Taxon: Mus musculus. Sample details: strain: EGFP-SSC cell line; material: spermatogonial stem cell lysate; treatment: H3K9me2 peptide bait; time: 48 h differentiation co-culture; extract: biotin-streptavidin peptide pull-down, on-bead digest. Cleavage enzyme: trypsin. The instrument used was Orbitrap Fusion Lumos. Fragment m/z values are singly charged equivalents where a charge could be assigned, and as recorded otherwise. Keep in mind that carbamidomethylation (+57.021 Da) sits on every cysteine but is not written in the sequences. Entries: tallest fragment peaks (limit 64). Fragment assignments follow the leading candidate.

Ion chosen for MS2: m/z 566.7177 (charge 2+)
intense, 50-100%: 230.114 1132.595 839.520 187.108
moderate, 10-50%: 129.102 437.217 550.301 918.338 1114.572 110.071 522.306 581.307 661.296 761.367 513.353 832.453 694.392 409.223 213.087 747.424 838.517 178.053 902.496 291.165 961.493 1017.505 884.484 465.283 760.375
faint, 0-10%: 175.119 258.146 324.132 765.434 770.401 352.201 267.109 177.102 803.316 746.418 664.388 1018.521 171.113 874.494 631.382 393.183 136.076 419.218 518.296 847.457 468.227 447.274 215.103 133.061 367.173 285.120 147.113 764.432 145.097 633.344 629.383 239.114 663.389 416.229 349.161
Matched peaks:
147.113,y1+
393.183,y3+
803.316,y6+
918.338,y7+
215.103,b2+
129.102,y1-H2O+
187.108,a2+
136.076,immonium Y
ID: DVDSCYMDK
Match confidence: fairly high
PTMs: only the fixed ones
Molecular formula: C45H69N11O19S2
Share of listed intensity explained: 16%
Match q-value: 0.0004
Source protein: Keratin, type II cytoskeletal 2 epidermal (Krt2, Q3TTY5)
Position in protein: 309-317
Taxon: Mus musculus
Order taken from the database: D1-V2, S4-Y6, M7-D8